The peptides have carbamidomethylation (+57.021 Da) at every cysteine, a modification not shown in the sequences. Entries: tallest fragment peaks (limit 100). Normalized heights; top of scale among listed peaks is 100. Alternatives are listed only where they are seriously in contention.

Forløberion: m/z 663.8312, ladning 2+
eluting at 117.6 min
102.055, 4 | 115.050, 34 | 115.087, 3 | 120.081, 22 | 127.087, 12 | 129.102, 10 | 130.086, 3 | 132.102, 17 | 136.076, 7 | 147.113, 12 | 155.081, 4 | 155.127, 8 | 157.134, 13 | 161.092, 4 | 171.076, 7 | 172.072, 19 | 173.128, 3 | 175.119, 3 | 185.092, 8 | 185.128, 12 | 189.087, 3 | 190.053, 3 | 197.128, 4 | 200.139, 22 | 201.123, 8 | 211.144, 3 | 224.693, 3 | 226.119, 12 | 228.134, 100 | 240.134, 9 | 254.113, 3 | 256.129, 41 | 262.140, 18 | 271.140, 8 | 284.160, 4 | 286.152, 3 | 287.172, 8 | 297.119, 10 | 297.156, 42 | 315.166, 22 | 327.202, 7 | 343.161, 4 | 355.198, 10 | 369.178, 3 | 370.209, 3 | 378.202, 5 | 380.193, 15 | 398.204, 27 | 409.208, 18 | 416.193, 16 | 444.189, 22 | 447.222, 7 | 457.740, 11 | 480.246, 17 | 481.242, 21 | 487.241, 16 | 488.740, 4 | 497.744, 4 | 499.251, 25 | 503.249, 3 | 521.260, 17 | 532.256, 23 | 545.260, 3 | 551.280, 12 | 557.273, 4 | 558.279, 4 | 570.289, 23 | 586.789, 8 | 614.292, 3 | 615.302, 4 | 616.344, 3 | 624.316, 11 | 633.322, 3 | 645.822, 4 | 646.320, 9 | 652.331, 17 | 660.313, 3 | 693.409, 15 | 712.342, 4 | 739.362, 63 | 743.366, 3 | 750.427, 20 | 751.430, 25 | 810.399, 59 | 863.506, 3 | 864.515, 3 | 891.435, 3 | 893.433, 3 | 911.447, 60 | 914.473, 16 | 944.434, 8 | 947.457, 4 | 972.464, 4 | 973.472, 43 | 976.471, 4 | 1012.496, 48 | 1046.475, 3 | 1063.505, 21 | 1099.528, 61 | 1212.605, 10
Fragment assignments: 147.113: y1; 262.140: y2; 409.208: y3; 480.246: y4; 551.280: y5; 652.331: y6; 739.362: y7; 810.399: y8; 911.447: y9; 1012.496: y10; 1099.528: y11; 1212.605: y12; 115.050: b1; 228.134: b2; 315.166: b3; 129.102: y1-H2O; 130.086: y1-NH3; 893.433: y9-H2O; 447.222: y9-H2O^2+; 497.744: y10-H2O^2+; 297.156: b3-H2O; 398.204: b4-H2O; 499.251: b5-H2O; 570.289: b6-H2O; 200.139: a2; 287.172: a3; 161.092: internal ST-CO; 171.076: internal ST-H2O; 173.128: internal LS-CO; 189.087: internal ST; 201.123: internal LS; 120.081: imm(F)
Call: (carb)-ALSTTASTAAFDK - 99%
PTMs: carbamylation on the N-terminus
Chemical formula: C56H91N15O22
Error: +1.2 ppm
Bonds covered: 12 of 12
Organism: Homo sapiens
Order not fixed by the main ion series: none

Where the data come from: Species: Homo sapiens. Conditions of this sample: material: cells; strain: 143B.TK- and its rho0 derivative (mixed); method: SILAC labelling, Q Exactive; silac mix: rho0 cells versus parental 143B.TK- cells. Protease used: trypsin. The spectra were recorded with HCD fragmentation.